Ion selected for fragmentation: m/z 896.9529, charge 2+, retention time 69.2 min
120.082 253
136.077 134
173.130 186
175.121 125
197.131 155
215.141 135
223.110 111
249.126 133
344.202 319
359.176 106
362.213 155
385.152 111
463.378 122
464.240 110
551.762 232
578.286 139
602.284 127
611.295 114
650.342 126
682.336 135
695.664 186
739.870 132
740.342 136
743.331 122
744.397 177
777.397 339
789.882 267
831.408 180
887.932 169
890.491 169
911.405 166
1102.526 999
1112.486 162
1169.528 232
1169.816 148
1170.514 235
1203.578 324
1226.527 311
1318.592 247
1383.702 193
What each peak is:
175.121: y1 +R
464.240: y4 +SAM
611.295: y5 +F
682.336: y6 +A
1102.526: y10
551.762: y10++
1203.578: y11 +T
602.284: y11++
1318.592: y12 +D
789.882: y14++ +FL
215.141: b2 +IT
362.213: b3 +F
831.408: y15-H2O++
197.131: b2-H2O
344.202: b3-H2O
887.932: precursor-H2O++
249.126: internal TF
120.082: imm. F
Rank 1: ITFLDTPGHEAFSAMR
How sure: secure
Modifications: none
Formula: C80H121N21O24S
Precursor mass error: +16.6 ppm
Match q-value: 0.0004
Neutral mass: 1791.891 Da

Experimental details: The peptides result from digestion with trypsin. Note that the data were acquired on Orbitrap Fusion with HCD fragmentation.